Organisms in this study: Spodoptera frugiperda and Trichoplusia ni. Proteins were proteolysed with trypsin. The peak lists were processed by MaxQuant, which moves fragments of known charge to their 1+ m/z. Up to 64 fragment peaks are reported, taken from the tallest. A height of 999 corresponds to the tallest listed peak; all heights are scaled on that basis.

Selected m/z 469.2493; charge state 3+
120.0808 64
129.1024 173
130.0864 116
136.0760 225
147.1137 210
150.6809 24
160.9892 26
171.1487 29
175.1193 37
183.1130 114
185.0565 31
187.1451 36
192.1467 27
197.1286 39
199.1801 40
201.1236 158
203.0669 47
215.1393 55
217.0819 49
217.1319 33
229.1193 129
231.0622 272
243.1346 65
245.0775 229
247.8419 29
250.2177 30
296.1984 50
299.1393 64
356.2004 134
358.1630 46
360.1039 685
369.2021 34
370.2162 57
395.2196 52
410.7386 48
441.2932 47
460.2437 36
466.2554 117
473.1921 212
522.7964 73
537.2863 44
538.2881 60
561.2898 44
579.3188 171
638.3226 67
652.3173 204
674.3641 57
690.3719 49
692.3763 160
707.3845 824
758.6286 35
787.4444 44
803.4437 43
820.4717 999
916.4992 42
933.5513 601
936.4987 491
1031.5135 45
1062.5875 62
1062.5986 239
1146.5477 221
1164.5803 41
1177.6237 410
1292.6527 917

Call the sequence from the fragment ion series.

The precursor sits at m/z 469.2493 with charge 3+, so the neutral mass is 1404.726 Da.

We read the y series from the C-terminus, starting from water plus a proton (19.018):
y1 147.1137: +128.0959 = K
y? 707.3845: +560.2708 = a gap of unknown composition
y? 820.4717: +113.0872 = L/I
y? 933.5513: +113.0796 = L/I
y? 1062.5986: +129.0473 = E
y? 1177.6237: +115.0251 = D
y? 1292.6527: +115.0290 = D
Whole peptide (MH+) minus the last y ion: 113.08 = L/I

b series from the N-terminal end, starting value H+ (1.007):
b2 229.1193: +228.1120 = perhaps D + L/I, or E + V, or M + P (order unknown)
b4 473.1921: +244.0728 = perhaps D + E, or M(+15.99) + P (order unknown)

Putting the steps together: LDDELL<560.2708>K. This is not a full sequence. L stands for leucine or isoleucine, which have the same mass.

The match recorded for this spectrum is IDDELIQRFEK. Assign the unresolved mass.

QRFE accounts for the 560.2708 gap (calc. 560.271).
Whole peptide: calculated 1404.725 Da, measured 1404.726.

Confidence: 0.99
Matched peaks: 147.11 y1+; 707.38 y5+; 820.47 y6+; 410.74 y6++; 933.55 y7+; 1062.60 y8+; 1177.62 y9+; 1292.65 y10+; 229.12 b2+; 473.19 b4+; 129.10 y1-H2O+; 130.09 y1-NH3+; 803.44 y6-NH3+; 522.80 y8-H2O++; 638.32 y10-NH3++; 201.12 a2+; 203.07 DD-CO internal; 215.14 EL-CO internal; 217.08 DE-CO internal; 231.06 DD internal; 243.13 EL internal; 245.08 DE internal; 358.16 DEL internal; 360.10 DDE internal; 120.08 imm. F